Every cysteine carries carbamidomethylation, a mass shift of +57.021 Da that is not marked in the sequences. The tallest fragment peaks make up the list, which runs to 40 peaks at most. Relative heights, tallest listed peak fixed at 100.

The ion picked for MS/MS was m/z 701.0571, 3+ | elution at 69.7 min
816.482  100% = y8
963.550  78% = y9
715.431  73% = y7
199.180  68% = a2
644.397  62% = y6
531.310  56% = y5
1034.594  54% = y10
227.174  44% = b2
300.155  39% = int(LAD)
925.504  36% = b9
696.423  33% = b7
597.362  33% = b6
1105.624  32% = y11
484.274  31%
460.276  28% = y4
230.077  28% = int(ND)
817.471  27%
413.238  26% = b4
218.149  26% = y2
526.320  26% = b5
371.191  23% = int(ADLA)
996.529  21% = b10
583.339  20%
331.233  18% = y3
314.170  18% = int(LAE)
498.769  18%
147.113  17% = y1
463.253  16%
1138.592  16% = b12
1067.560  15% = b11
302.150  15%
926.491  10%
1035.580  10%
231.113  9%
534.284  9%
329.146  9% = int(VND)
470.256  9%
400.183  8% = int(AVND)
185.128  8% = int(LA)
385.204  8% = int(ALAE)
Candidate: ILADLAVNDAAAFTALAELAK
Estimated confidence: very strong
Formula: C95H157N23O30
Explained intensity: 85%
Bond coverage: 17 of 20
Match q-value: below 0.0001
From protein: Large ribosomal subunit protein bL20 (rplT, A0A9R0UBF7)
Residues: 94-114

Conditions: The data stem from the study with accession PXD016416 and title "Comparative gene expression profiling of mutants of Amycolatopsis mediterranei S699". Sampled organism(s): Amycolatopsis mediterranei S699. Sample conditions: material: cells. Enzymatic digestion was performed using trypsin. The spectra were recorded on Q Exactive.